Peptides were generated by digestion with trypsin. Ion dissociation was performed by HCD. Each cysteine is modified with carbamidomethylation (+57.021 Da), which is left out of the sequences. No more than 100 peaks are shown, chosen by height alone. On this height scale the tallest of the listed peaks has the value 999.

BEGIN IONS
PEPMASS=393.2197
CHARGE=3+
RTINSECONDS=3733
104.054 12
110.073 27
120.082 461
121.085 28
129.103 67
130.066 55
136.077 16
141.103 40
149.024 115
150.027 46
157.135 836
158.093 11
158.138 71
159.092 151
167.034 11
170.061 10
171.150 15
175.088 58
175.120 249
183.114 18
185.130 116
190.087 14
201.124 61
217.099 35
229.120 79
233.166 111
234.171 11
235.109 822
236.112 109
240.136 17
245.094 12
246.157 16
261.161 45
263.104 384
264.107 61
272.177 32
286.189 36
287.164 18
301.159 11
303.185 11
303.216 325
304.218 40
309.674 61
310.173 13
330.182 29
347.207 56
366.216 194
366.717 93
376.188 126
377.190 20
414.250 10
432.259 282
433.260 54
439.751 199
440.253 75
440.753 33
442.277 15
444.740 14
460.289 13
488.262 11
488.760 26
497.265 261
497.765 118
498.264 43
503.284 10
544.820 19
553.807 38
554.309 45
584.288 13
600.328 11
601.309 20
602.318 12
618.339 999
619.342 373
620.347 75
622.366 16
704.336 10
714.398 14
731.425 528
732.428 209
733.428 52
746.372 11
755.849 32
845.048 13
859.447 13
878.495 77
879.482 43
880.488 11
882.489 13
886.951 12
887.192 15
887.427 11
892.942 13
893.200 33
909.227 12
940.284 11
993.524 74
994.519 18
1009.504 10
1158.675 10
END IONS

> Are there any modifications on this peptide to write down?
No modifications to list.

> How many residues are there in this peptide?
Residues: 9.

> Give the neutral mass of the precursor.
1176.637 Da, found by subtracting 1.00728 from the m/z and multiplying the difference by 3.

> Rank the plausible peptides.
ALDFLWEKR (confidence 99%)

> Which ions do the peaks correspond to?
120.082 -> immonium F; 121.085 -> immonium F M+1; 157.135 -> a2; 158.093 -> y1-NH3; 158.138 -> a2 M+1; 159.092 -> immonium W; 175.120 -> y1; 185.130 -> b2; 201.124 -> internal LD-CO; 229.120 -> internal LD; 233.166 -> internal FL-CO; 234.171 -> internal FL-CO M+1; 235.109 -> internal DF-CO; 236.112 -> internal DF-CO M+1; 261.161 -> internal FL; 263.104 -> internal DF; 264.107 -> internal DF M+1; 286.189 -> y2-NH3; 301.159 -> y4-NH3(2+); 303.216 -> y2; 304.218 -> y2 M+1; 309.674 -> y4(2+); 310.173 -> y4(2+) M+1; 366.216 -> y5(2+); 366.717 -> y5(2+) M+1; 376.188 -> internal LDF; 377.190 -> internal LDF M+1; 414.250 -> y3-H2O; 432.259 -> y3; 433.260 -> y3 M+1; 439.751 -> y6(2+); 440.253 -> y6(2+) M+1; 440.753 -> y6(2+) M+2; 488.262 -> y7-H2O(2+); 497.265 -> y7(2+); 497.765 -> y7(2+) M+1; 498.264 -> y7(2+) M+2; 553.807 -> y8(2+); 554.309 -> y8(2+) M+1; 600.328 -> y4-H2O; 601.309 -> y4-NH3; 618.339 -> y4; 619.342 -> y4 M+1; 620.347 -> y4 M+2; 714.398 -> y5-NH3; 731.425 -> y5; 732.428 -> y5 M+1; 733.428 -> y5 M+2; 878.495 -> y6; 993.524 -> y7; 994.519 -> y7 M+1

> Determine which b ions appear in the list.
b2.

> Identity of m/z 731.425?
m/z 731.425: y5, the last 5 residues (LWEKR), charge 1+.